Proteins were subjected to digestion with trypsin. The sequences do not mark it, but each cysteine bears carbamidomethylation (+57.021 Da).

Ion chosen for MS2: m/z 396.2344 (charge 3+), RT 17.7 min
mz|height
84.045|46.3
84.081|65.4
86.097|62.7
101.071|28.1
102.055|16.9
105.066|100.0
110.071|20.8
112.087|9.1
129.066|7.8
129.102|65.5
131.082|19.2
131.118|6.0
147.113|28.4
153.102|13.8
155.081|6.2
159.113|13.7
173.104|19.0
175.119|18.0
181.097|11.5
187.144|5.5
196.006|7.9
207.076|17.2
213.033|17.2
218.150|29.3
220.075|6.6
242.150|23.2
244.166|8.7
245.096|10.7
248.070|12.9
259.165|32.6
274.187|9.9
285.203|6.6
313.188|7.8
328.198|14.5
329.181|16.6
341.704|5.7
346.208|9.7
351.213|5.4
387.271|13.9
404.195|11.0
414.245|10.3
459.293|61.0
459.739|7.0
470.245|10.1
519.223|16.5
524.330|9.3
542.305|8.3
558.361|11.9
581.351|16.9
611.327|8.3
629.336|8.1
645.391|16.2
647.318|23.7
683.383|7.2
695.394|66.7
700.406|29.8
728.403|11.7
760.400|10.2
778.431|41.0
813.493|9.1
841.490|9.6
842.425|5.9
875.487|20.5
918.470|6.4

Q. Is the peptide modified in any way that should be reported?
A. Negative.

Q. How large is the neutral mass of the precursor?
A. That works out to 1185.681 Da: (m/z − 1.00728) × 3.

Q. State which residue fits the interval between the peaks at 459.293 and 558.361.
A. The two peaks differ by 99.068; this matches valine (V), residue mass 99.068.

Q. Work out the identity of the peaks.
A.
84.045 imm(E-H2O)
84.081 imm(K-NH3)
86.097 imm(L/I)
101.071 imm(Q)
102.055 imm(E)
112.087 imm(R-NH3)
129.102 y1-H2O
147.113 y1
218.150 y2
285.203 b2
313.188 LQA internal
328.198 y3-H2O
329.181 y3-NH3
346.208 y3
414.245 b3
459.293 y4
542.305 b4
558.361 y5
611.327 b5-H2O
629.336 b5
645.391 y6
700.406 a6
728.403 b6
813.493 a7
841.490 b7

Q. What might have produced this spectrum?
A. RKEQSVLQAK (very high, 99%)
Likely interfering peptide: SCPM[Oxidation]NGHIVR/3 at m/z 396.19, with y1 175.119, b2 248.070, y2 274.187, y3 387.271, y4 524.330, y5 581.351, y6 695.394, y7 842.425